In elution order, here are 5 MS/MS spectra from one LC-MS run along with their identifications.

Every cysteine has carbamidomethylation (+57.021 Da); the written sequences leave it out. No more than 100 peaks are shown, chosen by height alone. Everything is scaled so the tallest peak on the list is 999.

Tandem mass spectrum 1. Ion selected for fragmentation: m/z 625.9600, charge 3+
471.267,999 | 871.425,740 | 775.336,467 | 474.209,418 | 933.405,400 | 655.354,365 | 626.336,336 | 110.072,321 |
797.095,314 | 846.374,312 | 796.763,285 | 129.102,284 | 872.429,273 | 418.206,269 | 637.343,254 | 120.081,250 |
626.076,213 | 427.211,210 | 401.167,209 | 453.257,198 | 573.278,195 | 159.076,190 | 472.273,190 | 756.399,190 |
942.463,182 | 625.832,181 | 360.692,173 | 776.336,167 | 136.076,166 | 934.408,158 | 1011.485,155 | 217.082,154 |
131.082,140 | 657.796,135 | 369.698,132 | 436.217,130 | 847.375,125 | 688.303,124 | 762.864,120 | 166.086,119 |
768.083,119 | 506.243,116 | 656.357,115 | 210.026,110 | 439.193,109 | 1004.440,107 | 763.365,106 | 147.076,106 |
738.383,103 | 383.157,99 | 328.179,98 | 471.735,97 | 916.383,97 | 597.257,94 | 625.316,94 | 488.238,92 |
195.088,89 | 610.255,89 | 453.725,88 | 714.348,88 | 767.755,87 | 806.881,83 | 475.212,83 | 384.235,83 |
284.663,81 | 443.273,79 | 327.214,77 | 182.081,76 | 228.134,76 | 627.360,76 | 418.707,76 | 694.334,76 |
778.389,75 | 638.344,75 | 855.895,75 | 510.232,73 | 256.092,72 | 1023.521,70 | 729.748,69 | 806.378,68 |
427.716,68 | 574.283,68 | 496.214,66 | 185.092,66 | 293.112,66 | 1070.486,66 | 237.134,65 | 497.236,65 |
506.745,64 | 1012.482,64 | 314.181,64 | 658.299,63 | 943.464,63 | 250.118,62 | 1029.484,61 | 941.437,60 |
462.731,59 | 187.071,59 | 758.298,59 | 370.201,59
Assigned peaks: 110.07 (Imm-H); 120.08 (Imm-F); 131.08 (int(AS-CO)); 159.08 (int(AS)); 166.09 (y(1)); 185.09 (int(SP)); 187.07 (int(DA)); 195.09 (int(HG)); 217.08 (int(TD)); 228.13 (int(GIG)); 237.13 (int(VH)); 284.66 (b(6)++); 327.21 (b(3)); 328.18 (b(7)++); 369.70 (b(8)-H2O++); 370.20 (b(8)-H2O++ 13C); 384.24 (b(4)); 401.17 (int(PSTD)); 427.21 (b(9)-H2O++); 427.72 (b(9)-H2O++ 13C); 436.22 (b(9)++); 439.19 (int(SDVH)); 443.27 (a(5)); 453.26 (b(5)-H2O); 462.73 (b(10)-H2O++); 471.27 (b(5)); 471.74 (b(10)++); 472.27 (b(5) 13C); 474.21 (y(4)); 475.21 (y(4) 13C); 506.24 (b(11)-H2O++); 506.75 (b(11)-H2O++ 13C); 573.28 (y(5)); 574.28 (y(5) 13C); 627.36 (a(7)); 637.34 (b(7)-H2O); 638.34 (b(7)-H2O 13C); 655.35 (b(7)); 656.36 (b(7) 13C); 688.30 (y(6)); 738.38 (b(8)-H2O); 756.40 (b(8)); 775.34 (y(7)); 776.34 (y(7) 13C); 846.37 (y(8)); 847.38 (y(8) 13C); 871.43 (b(9)); 872.43 (b(9) 13C); 916.38 (y(9)-NH3); 933.41 (y(9)); 934.41 (y(9) 13C); 942.46 (b(10)); 943.46 (b(10) 13C); 1004.44 (y(10)); 1011.49 (b(11)-H2O); 1012.48 (b(11)-H2O 13C)
Candidate: RGIGSPSTDASASDVHGNF via the M+1 peak
How sure: 99%
Alternatives: nothing close
Molecular formula: C77H119N25O30
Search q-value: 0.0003
Species: Homo sapiens
Stretches of unproven order: R1-I3, H16-N18

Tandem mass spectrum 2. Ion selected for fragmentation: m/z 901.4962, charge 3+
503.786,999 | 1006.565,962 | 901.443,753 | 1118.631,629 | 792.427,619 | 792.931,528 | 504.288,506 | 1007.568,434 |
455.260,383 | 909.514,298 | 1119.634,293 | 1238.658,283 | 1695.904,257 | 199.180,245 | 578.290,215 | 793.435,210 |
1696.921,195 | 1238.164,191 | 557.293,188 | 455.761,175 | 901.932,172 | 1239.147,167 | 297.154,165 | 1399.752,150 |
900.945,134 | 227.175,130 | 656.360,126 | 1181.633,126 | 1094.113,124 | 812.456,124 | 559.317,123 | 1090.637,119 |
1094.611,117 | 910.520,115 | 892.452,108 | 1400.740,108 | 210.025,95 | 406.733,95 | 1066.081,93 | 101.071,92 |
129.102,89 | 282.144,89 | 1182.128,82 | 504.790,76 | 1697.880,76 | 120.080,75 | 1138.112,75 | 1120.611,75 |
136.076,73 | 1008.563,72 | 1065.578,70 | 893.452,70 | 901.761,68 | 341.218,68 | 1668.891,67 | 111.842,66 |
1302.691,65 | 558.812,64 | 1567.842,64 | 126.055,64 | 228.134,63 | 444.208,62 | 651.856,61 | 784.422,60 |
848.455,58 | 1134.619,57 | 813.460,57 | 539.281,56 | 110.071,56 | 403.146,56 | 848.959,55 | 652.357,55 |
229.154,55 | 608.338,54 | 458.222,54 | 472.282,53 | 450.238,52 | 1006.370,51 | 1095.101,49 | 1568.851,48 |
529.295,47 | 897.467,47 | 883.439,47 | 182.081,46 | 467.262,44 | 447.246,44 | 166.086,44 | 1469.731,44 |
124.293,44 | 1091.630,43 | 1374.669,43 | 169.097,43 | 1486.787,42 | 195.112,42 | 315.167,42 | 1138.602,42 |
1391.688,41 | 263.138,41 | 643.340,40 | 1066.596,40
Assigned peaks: 101.07 (Imm-Q); 169.10 (int(PA)); 195.11 (int(PP)); 199.18 (a(2)); 227.18 (b(2)); 228.13 (y(4)-NH3++); 282.14 (int(PPS)); 297.15 (int(PAQ)); 341.22 (b(3)); 406.73 (y(8)++); 455.26 (y(9)++); 455.76 (y(9)++ 13C); 472.28 (y(4)); 503.79 (y(10)++); 504.29 (y(10)++ 13C); 504.79 (y(10)++ 13C2); 558.81 (y(11)-H2O++); 559.32 (y(5)); 578.29 (int(PPSPAQ)); 608.34 (b(12)++); 643.34 (y(13)-NH3++); 651.86 (y(13)++); 652.36 (y(13)++ 13C); 784.42 (b(16)++); 792.43 (y(16)++); 792.93 (y(16)++ 13C); 793.44 (y(16)++ 13C2); 812.46 (y(8)); 813.46 (y(8) 13C); 848.46 (b(17)++); 848.96 (b(17)++ 13C); 909.51 (y(9)); 910.52 (y(9) 13C); 1006.57 (y(10)); 1007.57 (y(10) 13C); 1008.56 (y(10) 13C2); 1065.58 (y(21)++); 1066.08 (y(21)++ 13C); 1094.11 (y(22)++); 1094.61 (y(22)++ 13C); 1118.63 (b(11)); 1119.63 (b(11) 13C); 1134.62 (y(11)); 1238.16 (y(25)++); 1238.66 (y(25)++ 13C); 1302.69 (y(13)); 1399.75 (b(14)); 1486.79 (y(15)); 1567.84 (b(16)); 1568.85 (b(16) 13C); 1695.90 (b(17)); 1696.92 (b(17) 13C)
Candidate: IINSSGPRPPVPPSPAQPPPGVSPSRL via the M+1 peak
How sure: 99%
Alternatives: nothing close
Molecular formula: C121H197N35O35
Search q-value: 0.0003
Species: Homo sapiens
Stretches of unproven order: P7-V11, P13-S14, P15-A16, P20-V22, P24-L27

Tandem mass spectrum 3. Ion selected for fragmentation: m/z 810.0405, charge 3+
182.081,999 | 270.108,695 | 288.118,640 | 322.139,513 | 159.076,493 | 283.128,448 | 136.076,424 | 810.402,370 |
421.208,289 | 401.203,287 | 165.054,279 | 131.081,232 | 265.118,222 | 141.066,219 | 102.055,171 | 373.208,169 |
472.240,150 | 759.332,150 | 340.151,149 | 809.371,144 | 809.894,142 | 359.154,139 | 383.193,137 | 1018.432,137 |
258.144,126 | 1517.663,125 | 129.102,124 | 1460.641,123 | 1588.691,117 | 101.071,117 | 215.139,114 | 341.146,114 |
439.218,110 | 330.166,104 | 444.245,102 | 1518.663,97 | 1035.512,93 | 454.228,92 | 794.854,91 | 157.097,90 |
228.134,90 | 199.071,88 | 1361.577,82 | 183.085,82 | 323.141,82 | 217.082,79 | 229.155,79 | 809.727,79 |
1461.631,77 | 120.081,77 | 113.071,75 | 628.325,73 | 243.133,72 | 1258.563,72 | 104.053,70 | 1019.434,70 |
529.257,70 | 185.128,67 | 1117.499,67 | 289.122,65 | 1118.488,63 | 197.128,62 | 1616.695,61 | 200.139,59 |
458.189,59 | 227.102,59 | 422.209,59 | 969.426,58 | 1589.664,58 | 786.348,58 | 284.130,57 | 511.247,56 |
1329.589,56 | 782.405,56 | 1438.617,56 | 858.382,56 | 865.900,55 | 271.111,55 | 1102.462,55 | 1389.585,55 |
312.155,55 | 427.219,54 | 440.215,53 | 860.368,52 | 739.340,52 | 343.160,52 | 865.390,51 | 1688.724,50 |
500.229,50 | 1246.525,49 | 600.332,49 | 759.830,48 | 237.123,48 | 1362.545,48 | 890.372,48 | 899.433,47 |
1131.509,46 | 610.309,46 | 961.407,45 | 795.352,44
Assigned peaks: 101.07 (Imm-Q); 102.06 (Imm-E); 104.05 (Imm-M); 129.10 (int(GV-CO)); 131.08 (a(2)); 136.08 (Imm-Y); 141.07 (b(2)-H2O); 157.10 (int(GV)); 159.08 (b(2)); 182.08 (y(1)); 183.09 (y(1) 13C); 185.13 (int(IA)); 199.07 (int(SE-H2O)); 200.14 (int(QV-CO)); 215.14 (int(EI-CO)); 217.08 (int(SE)); 228.13 (int(QV)); 243.13 (int(EI)); 258.14 (int(VGT)); 265.12 (y(2)-H2O); 270.11 (b(3)-H2O); 271.11 (b(3)-H2O 13C); 283.13 (y(2)); 284.13 (y(2) 13C); 288.12 (b(3)); 289.12 (b(3) 13C); 312.16 (int(SEI-H2O)); 322.14 (y(3)-H2O); 323.14 (y(3)-H2O 13C); 330.17 (int(SEI)); 340.15 (y(3)); 343.16 (int(AGVD)); 373.21 (a(4)); 383.19 (b(4)-H2O); 401.20 (b(4)); 421.21 (y(4)-H2O); 422.21 (y(4)-H2O 13C); 439.22 (y(4)); 444.25 (a(5)); 454.23 (b(5)-H2O); 472.24 (b(5)); 511.25 (b(6)-H2O); 529.26 (b(6)); 600.33 (a(7)); 610.31 (b(7)-H2O); 628.33 (b(7)); 858.38 (b(9)); 865.39 (b(18)++); 865.90 (b(18)++ 13C); 969.43 (y(19)-H2O++); 1438.62 (y(14)-H2O)
Candidate: ASEIAGVDDLGTTGRGNDMQVGTY via the M+1 peak
How sure: 98%
Alternatives: nothing close
Molecular formula: C99H159N29O40S
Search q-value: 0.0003
Species: Homo sapiens
Stretches of unproven order: A1-S2, L10-D18, M19-Q20

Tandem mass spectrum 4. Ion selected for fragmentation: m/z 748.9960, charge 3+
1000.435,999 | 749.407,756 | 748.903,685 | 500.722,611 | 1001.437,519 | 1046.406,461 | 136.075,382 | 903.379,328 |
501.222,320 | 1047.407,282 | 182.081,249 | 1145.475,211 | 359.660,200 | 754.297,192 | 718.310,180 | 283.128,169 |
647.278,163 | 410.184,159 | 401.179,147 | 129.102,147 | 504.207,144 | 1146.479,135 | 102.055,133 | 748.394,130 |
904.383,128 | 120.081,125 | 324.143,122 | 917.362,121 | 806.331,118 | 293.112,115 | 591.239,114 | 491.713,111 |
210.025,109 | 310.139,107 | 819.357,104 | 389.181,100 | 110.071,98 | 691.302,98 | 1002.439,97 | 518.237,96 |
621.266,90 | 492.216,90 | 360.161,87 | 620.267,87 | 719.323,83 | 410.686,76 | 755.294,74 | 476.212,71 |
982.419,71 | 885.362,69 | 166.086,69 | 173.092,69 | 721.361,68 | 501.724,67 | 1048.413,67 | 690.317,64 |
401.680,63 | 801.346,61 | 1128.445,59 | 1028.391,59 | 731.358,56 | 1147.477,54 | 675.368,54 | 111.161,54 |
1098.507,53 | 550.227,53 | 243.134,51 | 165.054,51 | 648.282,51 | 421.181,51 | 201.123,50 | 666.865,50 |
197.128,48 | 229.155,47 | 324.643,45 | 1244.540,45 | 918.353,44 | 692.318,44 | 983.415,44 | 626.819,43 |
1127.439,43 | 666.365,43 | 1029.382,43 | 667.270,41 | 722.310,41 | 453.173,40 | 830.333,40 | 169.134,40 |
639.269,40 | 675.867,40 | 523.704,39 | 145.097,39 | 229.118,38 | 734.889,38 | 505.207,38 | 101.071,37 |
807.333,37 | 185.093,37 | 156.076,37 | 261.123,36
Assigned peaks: 101.07 (Imm-Q); 102.06 (Imm-E); 110.07 (Imm-H); 136.08 (Imm-Y); 145.10 (int(AT-CO)); 169.13 (int(VP-CO)); 173.09 (int(AT)); 182.08 (y(1)); 185.09 (b(2)); 197.13 (int(VP)); 201.12 (int(EV-CO)); 229.12 (int(EV)); 261.12 (int(PY)); 283.13 (y(2)); 293.11 (int(YE)); 310.14 (int(PPN(deam))); 389.18 (int(PYQ)); 421.18 (int(PN(deam)AH)); 453.17 (int(N(deam)AHE)); 476.21 (b(4)); 491.71 (y(9)-H2O++); 492.22 (y(9)-H2O++ 13C); 500.72 (y(9)++); 501.22 (y(9)++ 13C); 501.72 (y(9)++ 13C2); 504.21 (int(PYQD)); 505.21 (int(PYQD) 13C); 518.24 (int(PPN(deam)AH)); 550.23 (int(PN(deam)AHE)); 591.24 (b(5)); 620.27 (y(5)); 621.27 (y(5) 13C); 647.28 (int(PPN(deam)AHE)); 648.28 (int(PPN(deam)AHE) 13C); 667.27 (int(PYQDY)); 691.30 (y(6)); 754.30 (b(6)); 755.29 (b(6) 13C); 806.33 (y(7)); 807.33 (y(7) 13C); 830.33 (int(PYQDYY)); 885.36 (y(8)-H2O); 903.38 (y(8)); 904.38 (y(8) 13C); 917.36 (b(7)); 982.42 (y(9)-H2O); 983.42 (y(9)-H2O 13C); 1000.44 (y(9)); 1001.44 (y(9) 13C); 1002.44 (y(9) 13C2); 1028.39 (b(8)-H2O); 1046.41 (b(8)); 1047.41 (b(8) 13C); 1048.41 (b(8) 13C2); 1128.45 (b(9)-NH3); 1145.48 (b(9)); 1146.48 (b(9) 13C); 1147.48 (b(9) 13C2); 1244.54 (b(10))
Candidate: SPYQDYYEVVPPN(deam)AHEATY via the M+1 peak
How sure: 90%
Alternatives: nothing close
Molecular formula: C103H138N22O35
Species: Homo sapiens
Stretches of unproven order: S1-P2, Y3-Q4, H15-A17

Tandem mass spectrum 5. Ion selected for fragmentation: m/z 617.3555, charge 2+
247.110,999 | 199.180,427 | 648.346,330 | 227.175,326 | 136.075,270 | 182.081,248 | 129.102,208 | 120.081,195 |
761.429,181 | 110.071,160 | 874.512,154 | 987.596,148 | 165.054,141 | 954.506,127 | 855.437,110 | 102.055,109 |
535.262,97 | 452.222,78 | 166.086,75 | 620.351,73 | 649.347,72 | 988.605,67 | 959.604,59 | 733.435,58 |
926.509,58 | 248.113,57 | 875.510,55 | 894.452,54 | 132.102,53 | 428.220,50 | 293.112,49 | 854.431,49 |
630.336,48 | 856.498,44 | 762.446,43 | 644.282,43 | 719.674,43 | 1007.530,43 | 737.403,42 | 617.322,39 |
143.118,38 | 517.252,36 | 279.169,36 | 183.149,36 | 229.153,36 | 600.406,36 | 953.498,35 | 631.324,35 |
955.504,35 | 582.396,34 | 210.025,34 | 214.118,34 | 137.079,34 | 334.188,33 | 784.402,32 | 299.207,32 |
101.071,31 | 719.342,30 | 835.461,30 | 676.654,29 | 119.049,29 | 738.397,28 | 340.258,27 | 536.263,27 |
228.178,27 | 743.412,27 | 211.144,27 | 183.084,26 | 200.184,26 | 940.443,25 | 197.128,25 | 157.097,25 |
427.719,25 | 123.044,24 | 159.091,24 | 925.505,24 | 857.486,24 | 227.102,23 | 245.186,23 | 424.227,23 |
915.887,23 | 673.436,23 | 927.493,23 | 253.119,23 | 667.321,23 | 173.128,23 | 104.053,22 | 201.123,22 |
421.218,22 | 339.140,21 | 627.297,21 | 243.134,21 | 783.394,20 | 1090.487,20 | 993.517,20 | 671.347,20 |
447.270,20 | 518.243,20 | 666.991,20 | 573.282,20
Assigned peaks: 104.05 (Imm-M); 110.07 (Imm-H); 199.18 (a(2)); 200.18 (a(2) 13C); 227.18 (b(2)); 228.18 (b(2) 13C); 247.11 (y(2)); 248.11 (y(2) 13C); 334.19 (int(PVH)); 339.14 (int(HSN)); 340.26 (b(3)); 421.22 (int(PVHS)); 447.27 (int(LPVH)); 452.22 (int(HSNI)); 535.26 (int(PVHSN)); 536.26 (int(PVHSN) 13C); 648.35 (int(PVHSNI)); 649.35 (int(PVHSNI) 13C); 673.44 (b(6)); 856.50 (b(8)-H2O); 857.49 (b(8)-NH3); 874.51 (b(8)); 875.51 (b(8) 13C); 894.45 (y(8)); 959.60 (a(9)); 987.60 (b(9)); 988.61 (b(9) 13C); 1007.53 (y(9))
Candidate: LILPVHSNIPM
How sure: 99%
Alternatives: nothing close
Molecular formula: C57H96N14O14S
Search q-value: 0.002
Species: Homo sapiens
Stretches of unproven order: P4-H6, S7-N8, P10-M11

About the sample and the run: The biological source of the sample is Homo sapiens. Enzyme used for proteolysis: chymotrypsin. Setup: Q Exactive Plus, HCD.